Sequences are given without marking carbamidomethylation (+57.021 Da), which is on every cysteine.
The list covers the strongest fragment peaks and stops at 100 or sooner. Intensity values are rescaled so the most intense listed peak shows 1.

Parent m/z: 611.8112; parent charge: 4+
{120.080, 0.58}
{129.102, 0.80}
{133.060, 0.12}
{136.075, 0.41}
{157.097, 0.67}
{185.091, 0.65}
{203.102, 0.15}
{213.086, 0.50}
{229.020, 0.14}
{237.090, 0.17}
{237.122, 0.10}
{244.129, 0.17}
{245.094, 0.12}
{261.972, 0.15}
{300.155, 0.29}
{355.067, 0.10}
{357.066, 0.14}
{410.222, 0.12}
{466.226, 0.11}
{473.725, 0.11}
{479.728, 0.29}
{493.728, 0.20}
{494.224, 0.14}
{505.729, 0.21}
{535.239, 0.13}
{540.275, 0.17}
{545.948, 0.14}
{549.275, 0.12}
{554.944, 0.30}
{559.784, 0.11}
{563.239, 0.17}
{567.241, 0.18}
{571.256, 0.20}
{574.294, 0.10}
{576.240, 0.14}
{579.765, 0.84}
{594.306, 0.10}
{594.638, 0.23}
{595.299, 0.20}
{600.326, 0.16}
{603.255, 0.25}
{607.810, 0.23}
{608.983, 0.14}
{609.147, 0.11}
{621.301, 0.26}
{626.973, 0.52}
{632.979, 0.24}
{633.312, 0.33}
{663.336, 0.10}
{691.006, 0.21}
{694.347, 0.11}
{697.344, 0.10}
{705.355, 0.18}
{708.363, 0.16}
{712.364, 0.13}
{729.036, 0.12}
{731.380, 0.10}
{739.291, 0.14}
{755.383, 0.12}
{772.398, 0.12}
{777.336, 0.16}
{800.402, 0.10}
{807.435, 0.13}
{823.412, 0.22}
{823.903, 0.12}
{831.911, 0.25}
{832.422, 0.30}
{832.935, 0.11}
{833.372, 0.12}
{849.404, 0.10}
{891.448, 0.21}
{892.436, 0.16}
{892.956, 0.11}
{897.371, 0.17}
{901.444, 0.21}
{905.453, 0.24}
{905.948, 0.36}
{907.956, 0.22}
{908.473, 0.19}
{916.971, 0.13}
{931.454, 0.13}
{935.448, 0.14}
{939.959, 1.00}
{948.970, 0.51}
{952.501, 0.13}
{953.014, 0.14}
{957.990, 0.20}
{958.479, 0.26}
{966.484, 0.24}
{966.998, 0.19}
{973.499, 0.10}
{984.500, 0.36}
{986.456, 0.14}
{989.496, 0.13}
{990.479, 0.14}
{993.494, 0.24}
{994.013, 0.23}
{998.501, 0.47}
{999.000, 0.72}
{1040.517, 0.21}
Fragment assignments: 807.435 -> y6, 957.990 -> y15²⁺, 993.494 -> y16²⁺, 705.355 -> y17³⁺, 729.036 -> y18³⁺, 772.398 -> b7, 901.444 -> b8, 892.436 -> y14-H2O²⁺, 948.970 -> y15-H2O²⁺, 984.500 -> y16-H2O²⁺, 755.383 -> b7-NH3, 136.075 -> imm(Y)
Putative peptide: KMAQALEELRSQHDEQVRLY
Confidence: 90%
Mods: none | Mass error: -4.9 ppm | Backbone bonds with an ion: 7 of 19 | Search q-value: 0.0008 | Organism: Homo sapiens | Residues the ladder does not order: K1-M2, L6-E7, L9-D14, E15-Y20

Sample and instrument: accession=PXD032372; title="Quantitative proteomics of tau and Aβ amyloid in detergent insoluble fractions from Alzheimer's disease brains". The analysed material came from Homo sapiens. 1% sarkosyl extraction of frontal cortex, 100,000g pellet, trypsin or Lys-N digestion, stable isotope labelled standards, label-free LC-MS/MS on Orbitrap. Experimental condition: material: frontal cortex; clinical group: Alzheimer's disease. The proteins had been digested by Lys-N. Instrument used: Orbitrap Eclipse. Fragmentation used: HCD.